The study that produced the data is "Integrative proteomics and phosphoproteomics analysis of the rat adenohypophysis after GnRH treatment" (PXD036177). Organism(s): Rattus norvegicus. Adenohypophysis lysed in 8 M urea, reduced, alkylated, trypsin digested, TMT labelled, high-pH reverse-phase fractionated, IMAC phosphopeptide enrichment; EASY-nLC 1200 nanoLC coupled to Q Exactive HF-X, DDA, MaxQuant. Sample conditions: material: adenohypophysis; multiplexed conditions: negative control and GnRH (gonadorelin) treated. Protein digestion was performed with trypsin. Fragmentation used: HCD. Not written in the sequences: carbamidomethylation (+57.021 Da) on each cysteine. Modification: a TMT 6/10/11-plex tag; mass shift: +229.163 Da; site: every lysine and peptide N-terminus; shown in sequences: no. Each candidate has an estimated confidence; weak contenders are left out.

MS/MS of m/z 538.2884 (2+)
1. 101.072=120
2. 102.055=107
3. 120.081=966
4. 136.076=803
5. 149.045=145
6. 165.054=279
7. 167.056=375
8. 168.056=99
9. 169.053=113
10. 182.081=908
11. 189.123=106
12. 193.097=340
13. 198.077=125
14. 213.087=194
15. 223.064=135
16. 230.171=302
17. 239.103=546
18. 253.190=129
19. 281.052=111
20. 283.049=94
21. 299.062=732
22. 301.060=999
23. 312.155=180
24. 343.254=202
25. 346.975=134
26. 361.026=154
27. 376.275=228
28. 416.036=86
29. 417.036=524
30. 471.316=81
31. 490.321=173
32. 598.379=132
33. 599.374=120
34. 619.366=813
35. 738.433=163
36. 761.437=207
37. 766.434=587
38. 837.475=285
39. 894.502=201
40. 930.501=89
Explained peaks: {"182.081": "y_1", "239.103": "y_2", "343.254": "b_1", "490.321": "b_2", "619.366": "b_3", "766.434": "b_4", "837.475": "b_5", "102.055": "imm. E", "120.081": "imm. F", "136.076": "imm. Y", "230.171": "cleaved tag"}
Match: LFEFAGY (very strong, 99%)
Elemental formula: C51[13C]4H75N8[15N]O13 | Monoisotopic mass: 1074.5589 Da | Mass error: +3.1 ppm | Intensity explained: 47% | Backbone bonds with an ion: 6 of 6 | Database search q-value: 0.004 | Observed mass: 1074.562 Da | Cleavage: one end was not made by the enzyme